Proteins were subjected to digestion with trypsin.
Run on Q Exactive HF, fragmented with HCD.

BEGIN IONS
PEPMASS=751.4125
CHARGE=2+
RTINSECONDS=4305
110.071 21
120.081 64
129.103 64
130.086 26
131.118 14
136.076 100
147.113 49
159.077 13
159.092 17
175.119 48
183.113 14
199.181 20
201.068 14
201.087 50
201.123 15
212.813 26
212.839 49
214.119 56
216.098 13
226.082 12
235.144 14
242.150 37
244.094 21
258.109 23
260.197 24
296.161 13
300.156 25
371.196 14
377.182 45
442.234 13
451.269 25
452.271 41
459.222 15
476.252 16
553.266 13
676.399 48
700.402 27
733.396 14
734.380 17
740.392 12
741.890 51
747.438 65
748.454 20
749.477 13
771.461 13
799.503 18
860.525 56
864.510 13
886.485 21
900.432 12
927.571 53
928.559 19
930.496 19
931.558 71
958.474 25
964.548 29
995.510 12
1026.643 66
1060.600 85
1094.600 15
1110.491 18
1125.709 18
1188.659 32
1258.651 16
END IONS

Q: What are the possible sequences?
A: EALQEALATLTVSR (0.99)

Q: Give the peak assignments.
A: 1060.600: y10, 931.558: y9, 747.438: y7, 860.525: y8, 201.087: b2, 676.399: y6, 175.119: y1, 1188.659: y11, 371.196: internal LQE, 442.234: b4, 296.161: b3-H2O, 553.266: b5-H2O